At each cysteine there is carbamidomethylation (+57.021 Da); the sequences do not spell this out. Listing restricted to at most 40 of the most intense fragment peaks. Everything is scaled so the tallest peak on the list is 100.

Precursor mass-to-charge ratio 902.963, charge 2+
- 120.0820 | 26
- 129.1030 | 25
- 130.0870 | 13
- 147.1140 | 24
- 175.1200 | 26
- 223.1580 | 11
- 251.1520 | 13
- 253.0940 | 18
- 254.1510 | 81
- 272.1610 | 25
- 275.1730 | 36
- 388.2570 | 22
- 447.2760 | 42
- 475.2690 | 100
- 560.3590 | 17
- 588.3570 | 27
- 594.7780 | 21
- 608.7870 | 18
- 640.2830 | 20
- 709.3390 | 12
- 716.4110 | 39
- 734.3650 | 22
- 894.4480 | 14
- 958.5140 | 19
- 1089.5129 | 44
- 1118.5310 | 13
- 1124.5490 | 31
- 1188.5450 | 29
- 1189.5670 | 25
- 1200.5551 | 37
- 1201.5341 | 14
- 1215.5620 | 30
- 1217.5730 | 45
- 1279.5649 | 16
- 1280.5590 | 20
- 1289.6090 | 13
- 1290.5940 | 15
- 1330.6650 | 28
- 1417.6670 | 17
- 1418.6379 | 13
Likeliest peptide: [Glu->pyro-Glu]-EILHIQGGQCGNQIGAK - 55%; alternatively other - 45%
Measured neutral mass: 1803.911 Da
Annotated peaks:
* 129.1030 = y1-H2O+
* 130.0870 = y1-NH3+
* 147.1140 = y1+
* 223.1580 = internal LH-CO
* 251.1520 = internal LH
* 275.1730 = y3+
* 388.2570 = y4+
* 447.2760 = a4+
* 475.2690 = b4+
* 560.3590 = a5+
* 588.3570 = b5+
* 709.3390 = b13++
* 716.4110 = b6+
* 734.3650 = y14++
* 894.4480 = precursor-NH3++
* 958.5140 = b9+
* 1089.5129 = y11+
* 1200.5551 = y12-NH3+
* 1217.5730 = y12+
* 1289.6090 = b12+
* 1330.6650 = y13+
* 1417.6670 = b13+

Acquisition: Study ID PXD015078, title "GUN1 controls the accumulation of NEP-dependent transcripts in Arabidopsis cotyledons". This one is from Arabidopsis thaliana. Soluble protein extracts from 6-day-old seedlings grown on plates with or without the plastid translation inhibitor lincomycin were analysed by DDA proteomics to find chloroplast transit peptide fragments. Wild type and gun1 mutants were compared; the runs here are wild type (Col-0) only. The sample: strain: Col-0; genotype: wild type; material: seedlings (cotyledons); treatment: lincomycin; time: 6 days after sowing; extract: soluble protein fraction. Cleavage enzyme: trypsin. These spectra were measured on Q Exactive.